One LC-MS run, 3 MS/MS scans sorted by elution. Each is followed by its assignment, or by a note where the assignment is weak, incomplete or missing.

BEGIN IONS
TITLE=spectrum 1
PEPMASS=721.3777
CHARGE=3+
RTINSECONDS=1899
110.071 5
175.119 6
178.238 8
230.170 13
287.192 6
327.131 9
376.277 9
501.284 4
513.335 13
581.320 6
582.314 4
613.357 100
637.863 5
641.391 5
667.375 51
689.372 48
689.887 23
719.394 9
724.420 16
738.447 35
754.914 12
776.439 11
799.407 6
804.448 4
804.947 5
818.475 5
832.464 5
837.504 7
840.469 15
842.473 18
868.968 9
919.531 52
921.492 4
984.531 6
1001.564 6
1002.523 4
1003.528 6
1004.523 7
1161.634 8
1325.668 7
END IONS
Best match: DPNVEVAYIGTQHPQHK[+229.1629] (prob. 0.99)
What each peak is: 738.447 (y4), 230.170 (whole tag), 513.335 (y2), 754.914 (y11²⁺), 327.131 (b3), 719.394 (y10²⁺), 868.968 (y13²⁺), 376.277 (y1), 1161.634 (y8), 581.320 (y8²⁺), 804.947 (y12²⁺ isotope), 110.071 (H immonium), 637.863 (y9²⁺), 641.391 (y3), 804.448 (y12²⁺)

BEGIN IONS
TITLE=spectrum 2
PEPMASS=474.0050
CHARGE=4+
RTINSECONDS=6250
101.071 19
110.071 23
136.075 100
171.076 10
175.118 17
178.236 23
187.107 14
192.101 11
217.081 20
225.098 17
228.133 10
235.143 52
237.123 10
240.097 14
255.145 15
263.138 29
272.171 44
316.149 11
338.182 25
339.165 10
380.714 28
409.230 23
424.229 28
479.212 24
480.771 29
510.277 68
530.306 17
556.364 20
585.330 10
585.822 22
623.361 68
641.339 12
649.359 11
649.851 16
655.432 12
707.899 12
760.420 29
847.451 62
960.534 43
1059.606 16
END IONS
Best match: VYTDVQQVLSHLTHPR (prob. 0.99)
What each peak is: 136.075 (Y immonium), 510.277 (y4), 623.361 (y5), 847.451 (y7), 235.143 (a2), 272.171 (y2), 960.534 (y8), 263.138 (b2), 480.771 (y8²⁺), 760.420 (y6), 380.714 (y6²⁺), 424.229 (y7²⁺), 338.182 (int(LSH)), 479.212 (b4), 409.230 (y3), 110.071 (H immonium), 585.822 (y10-NH3²⁺), 217.081 (int(TD)), 101.071 (Q immonium), 530.306 (y9²⁺), 225.098 (int(SH)), 175.118 (y1), 649.851 (y11-NH3²⁺), 1059.606 (y9), 255.145 (y2-NH3), 707.899 (y12²⁺), 649.359 (y11-H2O²⁺), 316.149 (int(TDV)), 228.133 (int(VQ)), 585.330 (y10-H2O²⁺)

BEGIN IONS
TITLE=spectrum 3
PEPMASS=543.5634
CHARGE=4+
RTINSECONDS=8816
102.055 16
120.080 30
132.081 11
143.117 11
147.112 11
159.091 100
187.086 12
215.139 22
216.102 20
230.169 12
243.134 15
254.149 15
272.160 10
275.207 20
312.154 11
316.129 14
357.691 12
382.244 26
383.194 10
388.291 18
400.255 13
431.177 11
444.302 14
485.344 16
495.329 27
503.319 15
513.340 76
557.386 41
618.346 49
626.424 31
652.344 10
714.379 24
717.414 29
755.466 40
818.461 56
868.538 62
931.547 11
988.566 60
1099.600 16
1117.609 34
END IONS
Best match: no confident match

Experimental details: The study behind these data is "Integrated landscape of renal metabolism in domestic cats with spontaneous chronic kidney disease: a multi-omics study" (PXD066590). The specimen is from Felis catus. Digested with trypsin. Data acquired on Orbitrap Fusion Lumos.